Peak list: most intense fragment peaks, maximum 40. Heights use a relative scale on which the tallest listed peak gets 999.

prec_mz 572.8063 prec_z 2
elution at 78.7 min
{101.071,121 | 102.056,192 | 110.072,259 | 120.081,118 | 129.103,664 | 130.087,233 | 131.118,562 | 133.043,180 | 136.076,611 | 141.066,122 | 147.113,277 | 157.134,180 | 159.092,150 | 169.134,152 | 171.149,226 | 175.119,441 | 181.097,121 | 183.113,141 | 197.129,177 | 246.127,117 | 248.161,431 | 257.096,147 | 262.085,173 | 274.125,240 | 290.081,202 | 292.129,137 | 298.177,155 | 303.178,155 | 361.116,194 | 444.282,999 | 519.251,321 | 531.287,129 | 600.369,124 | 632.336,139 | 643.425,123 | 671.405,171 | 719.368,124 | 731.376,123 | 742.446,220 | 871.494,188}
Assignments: y1 +K (147.113); y2 +T (248.161); y4 +PV (444.282); y6 +GV (600.369); y7 +A (671.405); y8 +A (742.446); y9 +E (871.494); b2 +IC[+57.0215] (274.125); y1-H2O (129.103); y1-NH3 (130.087); a2 (246.127); internal PVT (298.177); internal C[+57.0215]EA (361.116); Imm-E (102.056); Imm-C(cam) (133.043)
What it could be:
  IC[+57.0215]EAAGVPVTK (0.99)
Monoisotopic mass: 1143.5958 Da
Precursor mass error: +2.0 ppm
Species: Bordetella bronchiseptica

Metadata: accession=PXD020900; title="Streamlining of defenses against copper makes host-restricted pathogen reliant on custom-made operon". Organism of origin: Bordetella bronchiseptica. The sample: material: cells; medium: Stainer-Scholte medium. Proteolysis: trypsin. Spectrometer: Q Exactive.